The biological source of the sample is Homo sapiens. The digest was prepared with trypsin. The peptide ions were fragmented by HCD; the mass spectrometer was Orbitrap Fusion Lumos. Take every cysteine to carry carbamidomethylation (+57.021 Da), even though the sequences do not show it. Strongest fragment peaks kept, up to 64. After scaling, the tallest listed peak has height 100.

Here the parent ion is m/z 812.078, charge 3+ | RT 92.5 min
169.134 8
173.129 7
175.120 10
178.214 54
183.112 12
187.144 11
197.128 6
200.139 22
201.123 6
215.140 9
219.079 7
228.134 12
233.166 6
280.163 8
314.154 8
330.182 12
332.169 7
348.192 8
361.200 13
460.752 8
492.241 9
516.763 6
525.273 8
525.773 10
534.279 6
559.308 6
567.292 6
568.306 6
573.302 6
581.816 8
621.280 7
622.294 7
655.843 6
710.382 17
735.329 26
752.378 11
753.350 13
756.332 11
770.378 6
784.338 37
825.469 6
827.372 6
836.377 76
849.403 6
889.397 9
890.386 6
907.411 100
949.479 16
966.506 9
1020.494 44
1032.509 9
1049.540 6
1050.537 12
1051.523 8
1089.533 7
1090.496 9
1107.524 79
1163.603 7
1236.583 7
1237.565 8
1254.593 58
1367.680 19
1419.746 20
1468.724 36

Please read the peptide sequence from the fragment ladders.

Neutral precursor mass: 2433.212 Da, from m/z 812.078 at charge 3+.

From a start of water plus a proton (19.018), the y ions read from the C-terminal end:
y1 175.120: +156.102 = R
y2 361.200: +186.080 = W
y3 492.241: +131.041 = M
y4 621.280: +129.039 = E
y5 735.329: +114.049 = N
y6 836.377: +101.048 = T
y7 907.411: +71.034 = A
y8 1020.494: +113.083 = L/I
y9 1107.524: +87.030 = S
y10 1254.593: +147.069 = F
y11 1367.680: +113.087 = L/I
y12 1468.724: +101.044 = T
Last y ion to whole peptide (MH+): 965.50 = an unread stretch

b ions in order from the N-terminus, measured from a proton (1.007):
b2 228.134: +227.127 = possibly A + R, or L/I + N, or Q + V
b(n) 770.378: +542.244 = an unread stretch
b(n) 966.506: +196.128 = possibly P + V

These singly charged ions give only part of the sequence: (227.127 Da)(542.244 Da)(196.128 Da)TLFSLATNEMWR. L = Leu or Ile.

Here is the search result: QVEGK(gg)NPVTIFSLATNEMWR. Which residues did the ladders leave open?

227.127 = QV (calculated 227.127)
542.244 = EGK(gg)N (calculated 542.245)
196.128 = PV (calculated 196.121)
Its calculated mass is 2433.211 Da, and the precursor gives 2433.212.

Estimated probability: 0.99
Identified fragments: internal PV-CO 169.13, internal VT-CO 173.13, y1 175.12, internal VT-H2O 183.11, internal TI-CO 187.14, internal PV 197.13, a2 200.14, internal VT 201.12, internal TI 215.14, b2 228.13, internal IFS-H2O 330.18, internal IFS 348.19, y2 361.20, y3 492.24, b9-H2O^2 525.27, b9-NH3^2 525.77, b9^2 534.28, b10-H2O^2 581.82, y4 621.28, b11-NH3^2 655.84, y5 735.33, b6-H2O 752.38, b6-NH3 753.35, b6 770.38, y6 836.38, y7-H2O 889.40, y7-NH3 890.39, y7 907.41, b8-NH3 949.48, b8 966.51, y8 1020.49, b9-H2O 1049.54, b9-NH3 1050.54, y9-H2O 1089.53, y9-NH3 1090.50, y9 1107.52, b10-NH3 1163.60, y10-H2O 1236.58, y10-NH3 1237.57, y10 1254.59, y11 1367.68, y12 1468.72